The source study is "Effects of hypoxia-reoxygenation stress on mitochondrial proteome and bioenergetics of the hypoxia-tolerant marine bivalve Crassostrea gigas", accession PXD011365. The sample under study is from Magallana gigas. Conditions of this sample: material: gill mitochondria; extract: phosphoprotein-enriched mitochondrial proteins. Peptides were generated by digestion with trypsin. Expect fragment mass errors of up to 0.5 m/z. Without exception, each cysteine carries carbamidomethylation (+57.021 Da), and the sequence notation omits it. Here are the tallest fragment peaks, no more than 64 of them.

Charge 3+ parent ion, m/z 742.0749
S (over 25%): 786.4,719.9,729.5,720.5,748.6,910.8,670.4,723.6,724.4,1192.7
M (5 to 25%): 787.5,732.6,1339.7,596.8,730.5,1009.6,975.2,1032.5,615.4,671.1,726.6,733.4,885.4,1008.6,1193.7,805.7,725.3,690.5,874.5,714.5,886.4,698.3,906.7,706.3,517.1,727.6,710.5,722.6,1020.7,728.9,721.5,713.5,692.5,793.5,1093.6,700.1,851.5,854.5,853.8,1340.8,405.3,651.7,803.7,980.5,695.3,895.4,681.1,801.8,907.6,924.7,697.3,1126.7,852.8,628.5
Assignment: LADLPVLEELVFVGNPLEEK
Match probability: 99%
Mods: none; Molecular formula: C103H166N22O32; Monoisotopic mass: 2223.2039 Da; Error: -0.4 ppm; Bonds covered: 12 of 19; Measured neutral mass: 2223.203 Da
Annotation: y3 = 405.3; b11(2+) = 596.8; y5 = 615.4; b12(2+) = 670.4; b13(2+) = 719.9; y6 = 729.5; y6 M+1 = 730.5; b14(2+) = 748.6; y7 = 786.4; y7 M+1 = 787.5; b15(2+) = 805.7; b8 = 851.5; y8 = 885.4; y16(2+) = 906.7; b17(2+) = 910.8; b18(2+) = 975.2; b9 = 980.5; y18(2+) = 1020.7; y9 = 1032.5; b10 = 1093.6; b11 = 1192.7; b11 M+1 = 1193.7; b12 = 1339.7; b12 M+1 = 1340.8